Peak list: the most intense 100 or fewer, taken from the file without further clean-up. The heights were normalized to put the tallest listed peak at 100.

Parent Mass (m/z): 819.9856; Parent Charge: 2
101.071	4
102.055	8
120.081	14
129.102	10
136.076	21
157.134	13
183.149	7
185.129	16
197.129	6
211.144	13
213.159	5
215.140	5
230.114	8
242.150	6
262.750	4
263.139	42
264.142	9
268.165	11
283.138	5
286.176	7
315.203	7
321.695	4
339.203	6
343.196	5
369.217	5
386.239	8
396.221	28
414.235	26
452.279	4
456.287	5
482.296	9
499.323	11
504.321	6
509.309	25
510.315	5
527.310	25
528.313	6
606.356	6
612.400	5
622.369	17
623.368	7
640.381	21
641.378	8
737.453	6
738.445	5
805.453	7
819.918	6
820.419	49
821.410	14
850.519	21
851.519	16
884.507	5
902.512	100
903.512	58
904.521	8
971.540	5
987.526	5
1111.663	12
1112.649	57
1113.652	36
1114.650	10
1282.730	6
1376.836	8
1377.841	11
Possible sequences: {"ALTAGLPIPPGFKLPF": "near certain"}
Modifications: none
Chemical formula: C82H127N17O18
Monoisotopic mass: 1637.9545 Da
Matched intensity: 70%
Cleavages seen: 8 of 15
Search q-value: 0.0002
Precursor neutral mass: 1637.957 Da
Residues the ladder does not order: A1-L2, A4-G5, P7-I8, P10-F12, K13-L14, P15-F16
Identified fragments: 263.139 is y2, 504.321 is y4, 805.453 is y7, 902.512 is y8, 1112.649 is y10, 185.129 is b2, 286.176 is b3, 414.235 is b5, 527.310 is b6, 737.453 is b8, 1376.836 is b14, 268.165 is b3-H2O, 339.203 is b4-H2O, 396.221 is b5-H2O, 509.309 is b6-H2O, 606.356 is b7-H2O, 157.134 is a2, 386.239 is a5, 499.323 is a6, 183.149 is LP-CO internal, 197.129 is LT-H2O internal, 211.144 is LP internal, 215.140 is LT internal, 230.114 is TAG internal, 242.150 is AGL internal, 343.196 is LTAG internal, 640.381 is PPGFKL internal, 120.081 is immonium F, 264.142 is y2 13C, 510.315 is b6-H2O 13C, 528.313 is b6 13C, 903.512 is y8 13C, 904.521 is y8 13C2, 1113.652 is y10 13C, 1114.650 is y10 13C2, 1377.841 is b14 13C

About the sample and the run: The proteins underwent trypsin digestion. Mass spectrometer Orbitrap Exploris 480, fragmentation HCD.